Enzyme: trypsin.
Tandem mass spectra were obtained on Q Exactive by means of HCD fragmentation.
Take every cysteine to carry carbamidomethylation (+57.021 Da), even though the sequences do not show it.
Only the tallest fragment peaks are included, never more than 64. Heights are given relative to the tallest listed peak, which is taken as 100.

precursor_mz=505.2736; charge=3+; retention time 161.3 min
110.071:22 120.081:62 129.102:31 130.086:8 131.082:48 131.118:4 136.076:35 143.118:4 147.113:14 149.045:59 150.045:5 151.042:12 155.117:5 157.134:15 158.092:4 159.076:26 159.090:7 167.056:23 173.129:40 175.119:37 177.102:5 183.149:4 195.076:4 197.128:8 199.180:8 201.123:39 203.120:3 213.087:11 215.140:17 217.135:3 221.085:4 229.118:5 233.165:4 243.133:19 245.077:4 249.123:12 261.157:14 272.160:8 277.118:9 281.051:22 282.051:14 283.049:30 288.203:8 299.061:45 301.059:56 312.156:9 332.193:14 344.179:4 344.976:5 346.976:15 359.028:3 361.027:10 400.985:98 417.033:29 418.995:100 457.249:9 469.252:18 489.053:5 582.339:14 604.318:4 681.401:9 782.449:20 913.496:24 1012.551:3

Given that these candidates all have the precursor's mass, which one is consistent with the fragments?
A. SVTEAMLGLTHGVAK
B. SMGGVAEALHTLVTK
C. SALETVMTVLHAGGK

Answer: C
Looking at matched b and y ions, we get 2 for A, 1 for B and 13 for C.

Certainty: secure
Explained peaks: imm. H 110.071; y_1-H2O 129.102; y_1-NH3 130.086; y_3²⁺ 131.082; y_1 147.113; b_2 159.076; y_3 261.157; b_3 272.160; y_4 332.193; internal LET 344.179; y_9²⁺ 457.249; y_5 469.252; y_6 582.339; y_7 681.401; y_8 782.449; y_9 913.496; y_10 1012.551